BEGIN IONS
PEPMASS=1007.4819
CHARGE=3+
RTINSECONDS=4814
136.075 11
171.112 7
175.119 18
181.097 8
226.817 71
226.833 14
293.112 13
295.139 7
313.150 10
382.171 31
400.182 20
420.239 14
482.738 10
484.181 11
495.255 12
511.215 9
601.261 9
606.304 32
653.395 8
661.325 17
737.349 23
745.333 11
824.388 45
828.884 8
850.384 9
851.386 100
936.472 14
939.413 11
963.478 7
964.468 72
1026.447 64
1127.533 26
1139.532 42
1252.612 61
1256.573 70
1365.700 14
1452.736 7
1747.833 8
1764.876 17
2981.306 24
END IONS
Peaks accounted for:
m/z 175.119: y1
m/z 661.325: y6
m/z 824.388: y7
m/z 939.413: y8
m/z 1026.447: y9
m/z 1139.532: y10
m/z 1252.612: y11
m/z 1365.700: y12
m/z 1452.736: y13
m/z 1764.876: y16
m/z 420.239: b1
m/z 606.304: b3
m/z 737.349: b4
m/z 851.386: b5
m/z 964.468: b6
m/z 1127.533: b7
m/z 1256.573: b8
m/z 1747.833: y16-NH3
m/z 936.472: a6
m/z 293.112: int(YE)
m/z 295.139: int(PTN-H2O)
m/z 313.150: int(PTN)
m/z 400.182: int(PTNS)
m/z 136.075: Imm-Y
Match: (+304.21)-DGEMNIYEPTNSIIISDYGSNIDR
Probability correct: 90%
Other candidates: nothing close
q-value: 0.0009 | Measured neutral mass: 3019.424 Da

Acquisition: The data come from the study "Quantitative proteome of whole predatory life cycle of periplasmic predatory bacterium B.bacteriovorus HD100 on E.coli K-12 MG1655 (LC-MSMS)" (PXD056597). The biological material was derived from Bdellovibrio bacteriovorus HD100. Sample details: strain: HD100 and K-12 MG1655; material: cell pellet; genotype: wild type; medium: Ca/HEPES buffer. The protein sample was treated with trypsin for digestion. Acquired on Orbitrap Fusion Lumos.